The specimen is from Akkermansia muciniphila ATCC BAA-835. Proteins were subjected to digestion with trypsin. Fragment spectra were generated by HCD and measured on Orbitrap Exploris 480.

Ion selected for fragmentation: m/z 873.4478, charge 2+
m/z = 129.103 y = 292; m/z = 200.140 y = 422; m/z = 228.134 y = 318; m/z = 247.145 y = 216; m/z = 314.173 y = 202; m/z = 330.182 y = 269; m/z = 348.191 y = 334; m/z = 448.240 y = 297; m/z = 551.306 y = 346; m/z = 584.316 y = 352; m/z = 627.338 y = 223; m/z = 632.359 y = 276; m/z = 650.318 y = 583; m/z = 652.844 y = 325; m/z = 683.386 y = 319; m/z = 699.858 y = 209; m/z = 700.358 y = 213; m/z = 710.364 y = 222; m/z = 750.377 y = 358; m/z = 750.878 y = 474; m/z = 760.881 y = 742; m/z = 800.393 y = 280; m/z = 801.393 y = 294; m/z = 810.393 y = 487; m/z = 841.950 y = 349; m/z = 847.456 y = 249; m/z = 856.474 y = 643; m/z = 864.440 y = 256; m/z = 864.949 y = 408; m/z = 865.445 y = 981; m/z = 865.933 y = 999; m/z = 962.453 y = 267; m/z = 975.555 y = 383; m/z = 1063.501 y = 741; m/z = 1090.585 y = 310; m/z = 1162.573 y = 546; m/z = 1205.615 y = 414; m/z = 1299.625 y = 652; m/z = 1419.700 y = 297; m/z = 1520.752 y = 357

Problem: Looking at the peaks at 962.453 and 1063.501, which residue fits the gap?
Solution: The gap equals 101.048 and corresponds to threonine (T), which has a residue mass of 101.048.

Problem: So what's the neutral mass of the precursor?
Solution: 1744.881 Da, where the mass equals 2 times (m/z − 1.00728).

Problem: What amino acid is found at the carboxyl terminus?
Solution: K, lysine.

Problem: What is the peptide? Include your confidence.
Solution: FVTVHVTGGRTEDEAK (confidence 99%)

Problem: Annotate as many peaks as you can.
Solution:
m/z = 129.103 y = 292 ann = y1-H2O; m/z = 200.140 y = 422 ann = y2-H2O; m/z = 228.134 y = 318 ann = ?; m/z = 247.145 y = 216 ann = b2; m/z = 314.173 y = 202 ann = ?; m/z = 330.182 y = 269 ann = b3-H2O; m/z = 348.191 y = 334 ann = b3; m/z = 448.240 y = 297 ann = ?; m/z = 551.306 y = 346 ann = ?; m/z = 584.316 y = 352 ann = b5; m/z = 627.338 y = 223 ann = ?; m/z = 632.359 y = 276 ann = ?; m/z = 650.318 y = 583 ann = y12++; m/z = 652.844 y = 325 ann = ?; m/z = 683.386 y = 319 ann = b6; m/z = 699.858 y = 209 ann = y13++; m/z = 700.358 y = 213 ann = b13++; m/z = 710.364 y = 222 ann = ?; m/z = 750.377 y = 358 ann = y14++; m/z = 750.878 y = 474 ann = y14++ iso1; m/z = 760.881 y = 742 ann = ?; m/z = 800.393 y = 280 ann = b15++; m/z = 801.393 y = 294 ann = ?; m/z = 810.393 y = 487 ann = ?; m/z = 841.950 y = 349 ann = ?; m/z = 847.456 y = 249 ann = ?; m/z = 856.474 y = 643 ann = ?; m/z = 864.440 y = 256 ann = precursor-H2O++; m/z = 864.949 y = 408 ann = ?; m/z = 865.445 y = 981 ann = ?; m/z = 865.933 y = 999 ann = ?; m/z = 962.453 y = 267 ann = y9; m/z = 975.555 y = 383 ann = ?; m/z = 1063.501 y = 741 ann = y10; m/z = 1090.585 y = 310 ann = ?; m/z = 1162.573 y = 546 ann = y11; m/z = 1205.615 y = 414 ann = ?; m/z = 1299.625 y = 652 ann = y12; m/z = 1419.700 y = 297 ann = ?; m/z = 1520.752 y = 357 ann = ?

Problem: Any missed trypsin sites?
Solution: 1: after R10.

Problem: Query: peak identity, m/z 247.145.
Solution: For m/z 247.145, the assignment is b2: the first 2 residues (FV), charge 1+.

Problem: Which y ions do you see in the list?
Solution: y9, y10, y11, y12, y13 and y14.

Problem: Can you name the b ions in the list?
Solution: b2, b3, b5, b6, b13 and b15.